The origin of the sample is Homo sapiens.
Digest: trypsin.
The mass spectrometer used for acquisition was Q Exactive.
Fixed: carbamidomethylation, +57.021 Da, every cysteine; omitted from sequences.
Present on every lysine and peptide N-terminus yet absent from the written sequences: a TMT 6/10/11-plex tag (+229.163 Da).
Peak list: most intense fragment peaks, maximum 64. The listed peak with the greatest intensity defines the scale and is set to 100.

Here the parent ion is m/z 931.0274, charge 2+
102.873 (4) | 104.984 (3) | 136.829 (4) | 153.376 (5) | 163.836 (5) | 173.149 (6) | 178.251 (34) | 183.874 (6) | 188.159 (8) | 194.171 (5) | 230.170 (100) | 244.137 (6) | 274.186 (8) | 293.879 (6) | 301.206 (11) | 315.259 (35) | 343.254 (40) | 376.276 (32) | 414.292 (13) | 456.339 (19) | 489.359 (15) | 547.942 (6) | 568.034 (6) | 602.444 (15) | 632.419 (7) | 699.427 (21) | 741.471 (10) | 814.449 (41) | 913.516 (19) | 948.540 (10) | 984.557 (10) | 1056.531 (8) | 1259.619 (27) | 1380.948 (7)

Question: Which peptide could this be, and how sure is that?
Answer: ILQDDVACDIIK
Confidence: confident, 99%
Next best: none in contention

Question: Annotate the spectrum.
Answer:
230.170  intact tag
315.259  a1
343.254  b1
376.276  y1
456.339  b2
489.359  y2
602.444  y3
699.427  b4
814.449  b5
913.516  b6
948.540  y6
984.557  b7
1259.619  b9

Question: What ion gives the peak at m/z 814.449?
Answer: For m/z 814.449, the assignment is b5: the first 5 residues (ILQDD), charge 1+.

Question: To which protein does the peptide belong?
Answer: KRR1 small subunit processome component homolog (KRR1, Q13601), residues 135 to 146.

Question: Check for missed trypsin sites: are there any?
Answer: No, none.

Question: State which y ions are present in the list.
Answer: y1, y2, y3 and y6.